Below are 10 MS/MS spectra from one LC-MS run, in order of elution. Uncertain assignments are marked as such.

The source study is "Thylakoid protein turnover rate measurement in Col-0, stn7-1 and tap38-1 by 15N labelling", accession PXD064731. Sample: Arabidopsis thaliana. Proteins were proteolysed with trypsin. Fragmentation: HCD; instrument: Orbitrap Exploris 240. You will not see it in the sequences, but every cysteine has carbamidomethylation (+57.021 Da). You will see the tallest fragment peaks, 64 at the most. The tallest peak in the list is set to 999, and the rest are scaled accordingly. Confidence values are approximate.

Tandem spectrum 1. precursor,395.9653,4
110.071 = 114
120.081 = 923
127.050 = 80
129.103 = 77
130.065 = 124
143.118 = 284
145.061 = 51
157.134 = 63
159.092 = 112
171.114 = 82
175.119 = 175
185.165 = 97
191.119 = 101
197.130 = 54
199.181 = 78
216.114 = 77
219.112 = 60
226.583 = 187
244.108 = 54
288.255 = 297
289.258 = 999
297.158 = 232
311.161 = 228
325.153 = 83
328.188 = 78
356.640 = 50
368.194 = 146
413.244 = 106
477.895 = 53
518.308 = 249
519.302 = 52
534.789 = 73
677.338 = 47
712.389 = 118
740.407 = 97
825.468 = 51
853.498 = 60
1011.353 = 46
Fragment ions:
m/z 175.119: y_1 +R
m/z 518.308: y_4 +PVF
m/z 328.188: y_5 2+ +H
m/z 712.389: y_6 +G
m/z 825.468: y_7 +L
m/z 413.244: y_7 2+
m/z 534.789: y_9 2+ +GW
m/z 325.153: b_4-H2O
m/z 145.061: a_2
m/z 110.071: imm(H)
m/z 120.081: imm(F)
m/z 159.092: imm(W)
First choice: GDGIAVGWLGHPVFR - very likely
Modified residues: none
Chemical formula: C74H109N21O18
Protein's organism: Arabidopsis thaliana

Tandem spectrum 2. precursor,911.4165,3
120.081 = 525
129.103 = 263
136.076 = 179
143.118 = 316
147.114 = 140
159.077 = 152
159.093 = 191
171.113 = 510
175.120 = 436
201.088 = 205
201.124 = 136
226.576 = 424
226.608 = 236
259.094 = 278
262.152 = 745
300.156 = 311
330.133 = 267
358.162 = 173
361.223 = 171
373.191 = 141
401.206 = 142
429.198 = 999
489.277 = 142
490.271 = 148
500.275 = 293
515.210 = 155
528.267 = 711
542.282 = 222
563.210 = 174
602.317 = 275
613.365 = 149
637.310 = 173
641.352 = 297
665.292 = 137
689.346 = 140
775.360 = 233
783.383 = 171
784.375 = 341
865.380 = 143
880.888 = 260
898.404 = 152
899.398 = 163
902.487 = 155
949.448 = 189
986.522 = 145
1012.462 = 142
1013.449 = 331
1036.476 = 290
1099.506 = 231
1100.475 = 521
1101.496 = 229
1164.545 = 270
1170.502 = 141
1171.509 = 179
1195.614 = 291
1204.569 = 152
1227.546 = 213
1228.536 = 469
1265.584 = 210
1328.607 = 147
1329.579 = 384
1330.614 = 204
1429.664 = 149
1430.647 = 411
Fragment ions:
m/z 175.120: y_1 +R
m/z 262.152: y_2 +S
m/z 361.223: y_3 +V
m/z 490.271: y_4 +Q[Deamidated]
m/z 784.375: y_6 +FM[Oxidation]
m/z 899.398: y_7 +D
m/z 1013.449: y_8 +N
m/z 1100.475: y_9 +S
m/z 1171.509: y_10 +A
m/z 1228.536: y_11 +G
m/z 1329.579: y_12 +T
m/z 665.292: y_12 2+
m/z 1430.647: y_13 +T
m/z 171.113: b_2 +VA
m/z 300.156: b_3 +E
m/z 429.198: b_4 +E
m/z 528.267: b_5 +V
m/z 641.352: b_6 +I
m/z 949.448: y_8-CH4SO
m/z 1036.476: y_9-CH4SO
m/z 1265.584: y_12-CH4SO
m/z 143.118: a_2
m/z 401.206: a_4
m/z 500.275: a_5
m/z 159.077: TG internal
m/z 201.088: AE internal
m/z 201.124: VT internal
m/z 259.094: EE internal
m/z 330.133: AEE internal
m/z 358.162: EEV internal
m/z 120.081: imm(F)
First choice: VAEEVIFGDENVTTGASNDFM[Oxidation]Q[Deamidated]VSR - toss-up / VAEEVIFGDENVTTGASN[Deamidated]DFM[Oxidation]QVSR - toss-up
Positional isomers that this scan does not fully resolve.

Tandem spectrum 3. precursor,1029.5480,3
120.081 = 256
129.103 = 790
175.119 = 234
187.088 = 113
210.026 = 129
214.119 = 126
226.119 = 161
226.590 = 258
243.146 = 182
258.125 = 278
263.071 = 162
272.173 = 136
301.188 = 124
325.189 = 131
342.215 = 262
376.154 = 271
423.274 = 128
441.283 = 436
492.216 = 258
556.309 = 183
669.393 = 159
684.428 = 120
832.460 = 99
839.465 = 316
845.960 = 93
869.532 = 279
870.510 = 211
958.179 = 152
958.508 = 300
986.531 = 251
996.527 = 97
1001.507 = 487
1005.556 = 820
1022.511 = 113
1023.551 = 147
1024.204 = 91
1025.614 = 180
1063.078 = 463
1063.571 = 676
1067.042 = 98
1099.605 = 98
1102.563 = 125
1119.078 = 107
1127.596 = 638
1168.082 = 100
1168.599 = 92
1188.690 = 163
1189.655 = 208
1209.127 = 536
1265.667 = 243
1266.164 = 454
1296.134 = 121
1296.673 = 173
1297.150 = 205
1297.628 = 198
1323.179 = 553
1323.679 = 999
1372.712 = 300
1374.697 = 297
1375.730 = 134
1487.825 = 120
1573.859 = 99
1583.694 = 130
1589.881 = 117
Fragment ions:
m/z 175.119: y_1 +R
m/z 1005.556: y_19 2+
m/z 1063.078: y_20 2+ +N[Deamidated]
m/z 1127.596: y_21 2+ +E
m/z 1209.127: y_22 2+ +Y
m/z 1265.667: y_23 2+ +L
m/z 1323.179: y_24 2+ +D
m/z 1372.712: y_25 2+ +V
m/z 958.179: y_26 3+ +K
m/z 214.119: b_2 +VN
m/z 342.215: b_3 +K
m/z 441.283: b_4 +V
m/z 556.309: b_5 +D
m/z 669.393: b_6 +L
m/z 832.460: b_7 +Y
m/z 1119.078: y_21-NH3 2+
m/z 325.189: b_3-NH3
m/z 423.274: b_4-H2O
m/z 958.508: y_26 3+ 13C
m/z 1063.571: y_20 2+ 13C
m/z 1266.164: y_23 2+ 13C
m/z 1323.679: y_24 2+ 13C
First choice: VNKVDLYEN[Deamidated]GTIAIVEAVSPELGNRVER via the M+1 peak - very likely
Modified residues: deamidation on N9
Chemical formula: C134H221N37O46

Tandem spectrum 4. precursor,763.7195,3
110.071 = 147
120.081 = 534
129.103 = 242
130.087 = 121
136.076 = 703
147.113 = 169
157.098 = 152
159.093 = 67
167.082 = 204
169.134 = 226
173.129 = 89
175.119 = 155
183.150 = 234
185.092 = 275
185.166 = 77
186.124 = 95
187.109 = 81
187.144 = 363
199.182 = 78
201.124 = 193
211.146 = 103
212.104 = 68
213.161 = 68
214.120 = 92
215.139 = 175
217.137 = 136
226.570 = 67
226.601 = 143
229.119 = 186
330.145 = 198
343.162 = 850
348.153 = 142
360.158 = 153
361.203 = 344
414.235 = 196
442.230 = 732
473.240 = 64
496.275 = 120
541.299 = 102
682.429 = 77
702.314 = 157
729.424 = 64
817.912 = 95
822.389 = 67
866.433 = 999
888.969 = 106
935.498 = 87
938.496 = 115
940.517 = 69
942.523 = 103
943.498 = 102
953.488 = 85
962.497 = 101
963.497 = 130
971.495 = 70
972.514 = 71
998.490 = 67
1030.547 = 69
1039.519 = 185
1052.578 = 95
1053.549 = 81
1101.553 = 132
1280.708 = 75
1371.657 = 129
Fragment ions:
m/z 175.119: y_1 +R
m/z 361.203: y_2 +W
m/z 702.314: y_5 +PED
m/z 943.498: y_7 +KL
m/z 817.912: y_13 2+
m/z 866.433: y_14 2+ +P
m/z 971.495: y_16 2+ +PI
m/z 185.092: b_2 +PS
m/z 348.153: b_3 +Y
m/z 962.497: y_16-H2O 2+
m/z 167.082: b_2-H2O
m/z 330.145: b_3-H2O
m/z 938.496: b_9-H2O
m/z 157.098: a_2
m/z 120.081: imm(F)
m/z 136.076: imm(Y)
m/z 159.093: imm(W)
First choice: PSYPIPPGFQFDKLPEDWR - very likely
Modified residues: none
Chemical formula: C110H153N25O29
Protein's organism: Arabidopsis thaliana

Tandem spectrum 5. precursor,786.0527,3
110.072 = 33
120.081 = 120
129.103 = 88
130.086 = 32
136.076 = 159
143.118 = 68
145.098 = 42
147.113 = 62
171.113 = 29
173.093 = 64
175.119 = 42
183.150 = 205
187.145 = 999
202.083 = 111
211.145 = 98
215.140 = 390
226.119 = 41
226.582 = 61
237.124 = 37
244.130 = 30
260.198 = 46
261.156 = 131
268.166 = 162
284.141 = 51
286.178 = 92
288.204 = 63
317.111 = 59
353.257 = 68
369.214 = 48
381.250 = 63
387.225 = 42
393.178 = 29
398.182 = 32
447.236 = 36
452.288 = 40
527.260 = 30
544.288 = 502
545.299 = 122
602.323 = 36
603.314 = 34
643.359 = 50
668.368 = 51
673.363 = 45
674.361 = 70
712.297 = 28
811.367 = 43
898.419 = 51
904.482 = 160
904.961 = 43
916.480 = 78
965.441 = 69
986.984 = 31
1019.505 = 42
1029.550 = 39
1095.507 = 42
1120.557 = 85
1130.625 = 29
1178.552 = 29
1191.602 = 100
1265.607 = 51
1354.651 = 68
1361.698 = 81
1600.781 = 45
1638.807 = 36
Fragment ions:
m/z 175.119: y_1 +R
m/z 288.204: y_2 +L
m/z 603.314: y_5 +EAN[Deamidated]
m/z 674.361: y_6 +A
m/z 916.480: y_8 +EI
m/z 1029.550: y_9 +L
m/z 1130.625: y_10 +T
m/z 202.083: b_2 +NS
m/z 317.111: b_3 +D
First choice: NSDIDPQEAQQTLEIAEAN[Deamidated]LR - likely

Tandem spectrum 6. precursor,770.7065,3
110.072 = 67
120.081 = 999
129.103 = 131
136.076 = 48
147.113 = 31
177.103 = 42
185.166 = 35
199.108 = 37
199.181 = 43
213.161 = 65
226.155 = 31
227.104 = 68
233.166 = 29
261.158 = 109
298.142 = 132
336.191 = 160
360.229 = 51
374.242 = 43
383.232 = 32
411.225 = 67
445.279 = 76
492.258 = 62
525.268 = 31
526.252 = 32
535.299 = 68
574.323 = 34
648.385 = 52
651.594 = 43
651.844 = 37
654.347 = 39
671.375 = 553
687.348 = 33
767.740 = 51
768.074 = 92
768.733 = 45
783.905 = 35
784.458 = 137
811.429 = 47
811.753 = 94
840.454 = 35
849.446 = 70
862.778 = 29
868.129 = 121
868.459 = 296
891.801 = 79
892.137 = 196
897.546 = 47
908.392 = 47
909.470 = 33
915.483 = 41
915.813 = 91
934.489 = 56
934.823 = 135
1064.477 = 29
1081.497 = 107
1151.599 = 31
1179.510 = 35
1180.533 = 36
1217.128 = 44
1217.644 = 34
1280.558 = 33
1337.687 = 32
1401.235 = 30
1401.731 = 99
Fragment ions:
m/z 492.258: y_4
m/z 908.392: y_7 +DWD
m/z 1064.477: y_9 +GV
m/z 1179.510: y_10 +N[Deamidated]
m/z 1280.558: y_11 +T
m/z 535.299: b_5
m/z 648.385: b_6 +I
m/z 1401.731: b_13
m/z 374.242: LIF internal
m/z 110.072: imm(H)
m/z 120.081: imm(F)
m/z 136.076: imm(Y)
First choice: HAVNLIFSFTN[Deamidated]GVDWDGPYR via the M+1 peak - toss-up

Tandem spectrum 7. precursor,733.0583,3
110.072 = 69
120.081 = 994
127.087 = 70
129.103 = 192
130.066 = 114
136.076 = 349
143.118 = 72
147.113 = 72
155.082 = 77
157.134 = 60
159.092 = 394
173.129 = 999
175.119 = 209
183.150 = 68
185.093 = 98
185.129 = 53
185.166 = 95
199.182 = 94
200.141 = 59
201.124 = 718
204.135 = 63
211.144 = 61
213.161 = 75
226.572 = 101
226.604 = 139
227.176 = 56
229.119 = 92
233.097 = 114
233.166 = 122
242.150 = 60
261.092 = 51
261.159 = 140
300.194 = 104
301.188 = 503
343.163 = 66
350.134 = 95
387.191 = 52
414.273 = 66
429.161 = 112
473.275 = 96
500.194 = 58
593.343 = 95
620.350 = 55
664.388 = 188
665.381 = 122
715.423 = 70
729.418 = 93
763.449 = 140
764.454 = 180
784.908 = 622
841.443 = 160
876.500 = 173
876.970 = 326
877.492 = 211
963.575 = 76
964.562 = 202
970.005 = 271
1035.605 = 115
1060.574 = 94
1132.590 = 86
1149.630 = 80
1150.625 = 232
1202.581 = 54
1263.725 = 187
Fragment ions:
m/z 147.113: y_1 +K
m/z 204.135: y_2 +G
m/z 301.188: y_3 +P
m/z 414.273: y_4 +L
m/z 729.418: y_7 +SDI
m/z 201.124: b_2 +TV
m/z 300.194: b_3 +V
m/z 129.103: y_1-H2O
m/z 173.129: a_2
m/z 350.134: FSD internal
m/z 120.081: imm(F)
First choice: TVVLTDESSQFLFSDILPGK via the M+1 peak - very likely
Modified residues: none
Chemical formula: C100H158N22O33

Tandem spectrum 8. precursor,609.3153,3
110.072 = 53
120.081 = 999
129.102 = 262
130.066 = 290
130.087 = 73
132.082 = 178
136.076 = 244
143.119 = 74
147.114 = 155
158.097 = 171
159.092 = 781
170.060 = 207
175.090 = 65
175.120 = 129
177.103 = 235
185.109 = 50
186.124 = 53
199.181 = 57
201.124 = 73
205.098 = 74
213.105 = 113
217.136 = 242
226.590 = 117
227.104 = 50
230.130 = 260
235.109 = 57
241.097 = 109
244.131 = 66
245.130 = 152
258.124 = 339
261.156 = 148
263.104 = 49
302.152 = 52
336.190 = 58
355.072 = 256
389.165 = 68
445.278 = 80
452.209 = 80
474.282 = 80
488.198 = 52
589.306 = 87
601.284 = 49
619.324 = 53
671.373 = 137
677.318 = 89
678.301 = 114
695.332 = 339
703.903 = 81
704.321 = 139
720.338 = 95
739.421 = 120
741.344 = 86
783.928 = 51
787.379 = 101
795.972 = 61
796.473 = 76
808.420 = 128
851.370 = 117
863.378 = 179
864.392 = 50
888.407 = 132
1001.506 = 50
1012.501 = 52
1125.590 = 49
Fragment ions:
m/z 147.114: y_1 +K
m/z 261.156: y_2 +N
m/z 445.278: y_4 +AL
m/z 695.332: y_6 +PE[Cation:Al]
m/z 808.420: y_7 +I
m/z 1125.590: y_10 +GFI
m/z 258.124: b_2 +WA
m/z 389.165: b_3 +M
m/z 129.102: y_1-H2O
m/z 130.087: y_1-NH3
m/z 244.131: y_2-NH3
m/z 677.318: y_6-H2O
m/z 678.301: y_6-NH3
m/z 230.130: a_2
m/z 177.103: GF-CO internal
m/z 205.098: GF internal
m/z 302.152: MLG internal
m/z 120.081: imm(F)
m/z 159.092: imm(W)
First choice: WAMLGAAGFIIPEALNK with an aluminium ion in place of three protons (+23.958 Da); the site is not settled - very likely

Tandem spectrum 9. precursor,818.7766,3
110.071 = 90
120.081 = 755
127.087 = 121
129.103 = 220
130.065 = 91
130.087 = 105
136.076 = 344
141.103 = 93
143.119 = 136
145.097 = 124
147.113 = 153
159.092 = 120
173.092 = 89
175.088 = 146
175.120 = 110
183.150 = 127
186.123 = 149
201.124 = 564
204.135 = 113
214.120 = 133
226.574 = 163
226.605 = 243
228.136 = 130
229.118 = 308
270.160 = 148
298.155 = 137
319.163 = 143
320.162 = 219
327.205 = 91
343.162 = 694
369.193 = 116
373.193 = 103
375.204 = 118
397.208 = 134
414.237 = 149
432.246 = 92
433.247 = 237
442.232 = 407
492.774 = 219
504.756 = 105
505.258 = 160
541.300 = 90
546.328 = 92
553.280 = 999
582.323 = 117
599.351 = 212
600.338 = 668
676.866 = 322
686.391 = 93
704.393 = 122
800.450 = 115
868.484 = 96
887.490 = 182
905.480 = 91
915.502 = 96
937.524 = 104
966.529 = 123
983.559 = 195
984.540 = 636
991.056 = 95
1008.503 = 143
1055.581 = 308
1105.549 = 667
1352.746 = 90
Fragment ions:
m/z 147.113: y_1 +K
m/z 1008.503: y_8
m/z 504.756: y_8 2+
m/z 1105.549: y_9 +P
m/z 553.280: y_9 2+
m/z 173.092: b_2 +TA
m/z 320.162: b_3 +F
m/z 433.247: b_4 +L
m/z 546.328: b_5 +I
m/z 704.393: b_7 +GT
m/z 129.103: y_1-H2O
m/z 130.087: y_1-NH3
m/z 686.391: b_7-H2O
m/z 145.097: a_2
m/z 120.081: imm(F)
m/z 159.092: imm(W)
m/z 505.258: y_8 2+ 13C
First choice: TAFLIGTLSLCGIPPLACFWSK via the M+2 peak - very likely
Modified residues: only the fixed ones
Chemical formula: C115H178N26O29S2
Protein's organism: Arabidopsis thaliana

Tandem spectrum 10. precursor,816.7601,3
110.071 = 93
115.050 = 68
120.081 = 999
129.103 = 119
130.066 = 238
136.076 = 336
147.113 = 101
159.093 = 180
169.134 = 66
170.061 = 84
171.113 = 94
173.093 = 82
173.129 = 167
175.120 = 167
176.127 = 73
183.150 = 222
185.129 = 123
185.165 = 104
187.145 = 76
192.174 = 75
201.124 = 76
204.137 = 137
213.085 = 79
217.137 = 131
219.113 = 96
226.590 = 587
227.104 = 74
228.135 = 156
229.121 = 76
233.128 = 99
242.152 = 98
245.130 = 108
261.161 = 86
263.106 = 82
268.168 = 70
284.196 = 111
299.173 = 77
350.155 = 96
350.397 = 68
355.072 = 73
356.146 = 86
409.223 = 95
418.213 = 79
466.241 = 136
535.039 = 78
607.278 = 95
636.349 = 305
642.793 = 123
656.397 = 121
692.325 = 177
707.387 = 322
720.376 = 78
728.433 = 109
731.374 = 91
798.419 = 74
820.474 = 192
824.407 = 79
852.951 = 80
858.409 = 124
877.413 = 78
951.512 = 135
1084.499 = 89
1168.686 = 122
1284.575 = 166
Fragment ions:
m/z 175.120: y_1 +R
m/z 409.223: y_3 +FS
m/z 466.241: y_4 +G
m/z 636.349: y_6 +GL
m/z 707.387: y_7 +A
m/z 820.474: y_8 +L
m/z 951.512: y_9 +M
m/z 858.409: b_8
m/z 1084.499: b_10 +PE
m/z 1284.575: b_12 +EA
m/z 213.085: b_2-H2O
m/z 228.135: GLG internal
m/z 242.152: LAG internal
m/z 284.196: AVL internal
m/z 299.173: AGLG internal
m/z 356.146: PEE internal
m/z 120.081: imm(F)
First choice: TEGLCPLSPEEAVLMLAGLGFSR via the M+1 peak - very likely
Modified residues: only the fixed ones
Chemical formula: C107H175N27O34S2